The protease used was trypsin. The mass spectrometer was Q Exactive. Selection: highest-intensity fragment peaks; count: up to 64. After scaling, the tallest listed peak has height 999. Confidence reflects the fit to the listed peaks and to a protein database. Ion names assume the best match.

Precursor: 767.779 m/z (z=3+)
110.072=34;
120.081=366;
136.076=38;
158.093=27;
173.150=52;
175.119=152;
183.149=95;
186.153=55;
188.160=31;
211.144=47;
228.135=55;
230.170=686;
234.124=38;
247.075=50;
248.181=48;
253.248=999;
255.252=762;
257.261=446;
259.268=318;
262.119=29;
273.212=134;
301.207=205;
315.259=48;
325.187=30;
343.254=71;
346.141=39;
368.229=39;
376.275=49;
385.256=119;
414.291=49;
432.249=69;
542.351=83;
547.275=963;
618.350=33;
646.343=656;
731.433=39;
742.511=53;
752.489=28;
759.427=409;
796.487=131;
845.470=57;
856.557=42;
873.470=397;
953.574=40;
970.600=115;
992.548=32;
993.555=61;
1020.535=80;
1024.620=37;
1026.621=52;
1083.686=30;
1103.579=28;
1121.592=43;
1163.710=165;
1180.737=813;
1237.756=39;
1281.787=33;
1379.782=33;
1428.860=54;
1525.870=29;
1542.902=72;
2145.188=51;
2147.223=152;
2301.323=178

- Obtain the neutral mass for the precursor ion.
  Result 2300.315 Da; calc: (m/z − 1.00728) × 3.

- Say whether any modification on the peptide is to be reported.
  Yes, it is modified: a TMT 6/10/11-plex tag on the N-terminus and a TMT 6/10/11-plex tag on K13.

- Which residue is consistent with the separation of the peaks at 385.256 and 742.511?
  The gap amounts to 357.255; the matching residue is lysine (K) with a TMT 6/10/11-plex tag at residue mass 357.258.

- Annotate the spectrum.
  Imm-F 120.08 | y1-NH3 158.09 | y1 175.12 | internal PL-CO 183.15 | internal PL 211.14 | internal LN 228.14 | cleaved tag 230.17 | internal NF-CO 234.12 | internal MD 247.08 | internal NF 262.12 | a1 273.21 | b1 301.21 | internal PLN 325.19 | internal MDV 346.14 | y3-NH3 368.23 | y3 385.26 | b2 432.25 | y7++ 542.35 | b3 547.28 | a4 618.35 | b4 646.34 | a5 731.43 | y4 742.51 | b5 759.43 | internal PLNNK[TMT6plex] 796.49 | a6 845.47 | y5 856.56 | b6 873.47 | y6-NH3 953.57 | y6 970.60 | y15-NH3++ 992.55 | b7 1020.54 | y7 1083.69 | b8-H2O 1103.58 | b8 1121.59 | y8-NH3 1163.71 | y8 1180.74 | y9 1281.79 | y10 1428.86 | y11-NH3 1525.87 | y11 1542.90 | precursor 2301.32

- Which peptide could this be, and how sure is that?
  [TMT6plex]-AMDVLNFTPLNNK[TMT6plex]PIR
Estimated confidence: 0.99

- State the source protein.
  Polyadenylate-binding protein (KIW84_051447, A0A9D4WMI5, Pisum sativum), residues 80 to 95.

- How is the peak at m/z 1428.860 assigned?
  The signal at m/z 1428.860 corresponds to y10, namely the last 10 residues (FTPLNNKPIR), charge 1+.

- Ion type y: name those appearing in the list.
  y1, y3, y4, y5, y6, y7, y8, y9, y10 and y11.